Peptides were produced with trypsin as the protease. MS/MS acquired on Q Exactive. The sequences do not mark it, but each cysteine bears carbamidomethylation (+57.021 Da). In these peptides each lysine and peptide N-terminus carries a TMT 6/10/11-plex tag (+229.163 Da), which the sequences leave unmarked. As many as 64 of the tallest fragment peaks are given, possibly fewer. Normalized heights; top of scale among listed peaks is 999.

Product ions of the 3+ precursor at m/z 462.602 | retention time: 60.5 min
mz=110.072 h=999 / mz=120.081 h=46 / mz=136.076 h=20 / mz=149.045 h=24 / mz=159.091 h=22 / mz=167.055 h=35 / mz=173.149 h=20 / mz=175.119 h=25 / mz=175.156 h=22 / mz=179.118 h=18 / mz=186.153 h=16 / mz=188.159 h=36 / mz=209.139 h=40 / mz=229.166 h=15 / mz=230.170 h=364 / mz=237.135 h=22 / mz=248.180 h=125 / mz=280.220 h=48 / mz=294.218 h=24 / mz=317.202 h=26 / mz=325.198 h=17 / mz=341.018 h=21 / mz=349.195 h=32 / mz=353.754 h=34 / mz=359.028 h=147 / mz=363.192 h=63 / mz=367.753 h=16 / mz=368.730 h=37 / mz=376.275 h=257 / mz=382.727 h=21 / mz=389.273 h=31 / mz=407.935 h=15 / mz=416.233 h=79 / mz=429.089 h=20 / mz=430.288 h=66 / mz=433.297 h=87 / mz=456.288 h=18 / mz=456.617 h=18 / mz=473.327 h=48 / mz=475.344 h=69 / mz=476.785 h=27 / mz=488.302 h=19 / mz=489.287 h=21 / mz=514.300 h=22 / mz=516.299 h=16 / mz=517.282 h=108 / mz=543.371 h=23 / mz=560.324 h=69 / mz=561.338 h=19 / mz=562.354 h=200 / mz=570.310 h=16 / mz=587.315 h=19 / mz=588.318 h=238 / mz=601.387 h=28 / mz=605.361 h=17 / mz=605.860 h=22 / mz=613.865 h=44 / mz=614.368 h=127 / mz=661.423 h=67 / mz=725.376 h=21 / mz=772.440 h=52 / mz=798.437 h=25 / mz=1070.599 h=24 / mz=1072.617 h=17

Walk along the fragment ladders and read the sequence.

The 3+ precursor ion, m/z 462.602, has neutral mass 1384.784 Da.

Starting from water plus a proton (19.018), the y series reads from the C-terminus:
y1 376.275: +357.257 = K(+229.16)
y2 562.354: +186.079 = W
y3 661.423: +99.069 = V
MH+ - last y ion: 724.37 = a gap (residues unknown)

b series from the N-terminal end, starting value H+ (1.007):
b ion 416.233: +415.226 = tentatively W, or A + D, or E + G, after taking off the terminal +229.16, order unknown
b ion 517.282: +101.049 = T
b ion 588.318: +71.036 = A
b ion 725.376: +137.058 = H
From the end of the b ladder to the whole peptide (MH+, less water): 642.40 = a gap (residues unknown)

From these steps alone: (415.226 Da)TAHVWK.

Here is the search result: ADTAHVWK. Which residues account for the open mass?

415.226 Da is [+229.1629]-AD, whose residues add up to 415.227.
The peptide's calculated mass is 1384.787 Da.

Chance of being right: 99%
Labelled peaks: Imm-H at 110.072 | intact tag at 230.170 | y1 at 376.275 | b4 at 588.318 | y2 at 562.354 | b3 at 517.282 | b2 at 416.233 | a4 at 560.324 | y3 at 661.423 | b5++ at 363.192 | internal-HV-CO at 209.139 | y6-H2O++ at 476.785 | Imm-W at 159.091 | internal-HV at 237.135 | b5 at 725.376 | a3 at 489.287 | b4-H2O at 570.310